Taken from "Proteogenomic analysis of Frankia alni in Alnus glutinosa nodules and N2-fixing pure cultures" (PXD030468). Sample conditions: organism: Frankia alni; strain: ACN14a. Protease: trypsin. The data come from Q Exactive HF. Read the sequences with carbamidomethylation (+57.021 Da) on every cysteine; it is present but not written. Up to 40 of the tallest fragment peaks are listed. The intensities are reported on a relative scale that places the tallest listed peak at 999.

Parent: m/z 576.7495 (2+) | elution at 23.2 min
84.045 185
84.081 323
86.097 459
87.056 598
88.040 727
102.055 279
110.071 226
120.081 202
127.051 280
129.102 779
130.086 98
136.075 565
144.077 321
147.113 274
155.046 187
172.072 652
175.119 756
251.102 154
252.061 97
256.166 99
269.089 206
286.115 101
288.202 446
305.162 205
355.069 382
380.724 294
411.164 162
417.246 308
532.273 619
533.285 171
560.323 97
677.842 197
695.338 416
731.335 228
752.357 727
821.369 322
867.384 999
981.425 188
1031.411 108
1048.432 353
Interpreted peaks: y1 at 175.119; y2 at 288.202; y3 at 417.246; y4 at 532.273; y5 at 695.338; y6 at 752.357; y7 at 867.384; y8 at 981.425; b2 at 172.072; b3 at 286.115; b2-NH3 at 155.046; b3-NH3 at 269.089; a1 at 87.056; a2 at 144.077; imm. E-H2O at 84.045; imm. L/I at 86.097; imm. D at 88.040; imm. E at 102.055; imm. Y at 136.075
Top hit: NGNDGYDEIR
Estimated probability: 99%
Mods: none
Calculated monoisotopic mass: 1151.4843 Da
Intensity explained: 63%
Cleavages seen: 8 of 9
Residues the ladder does not order: N1-G2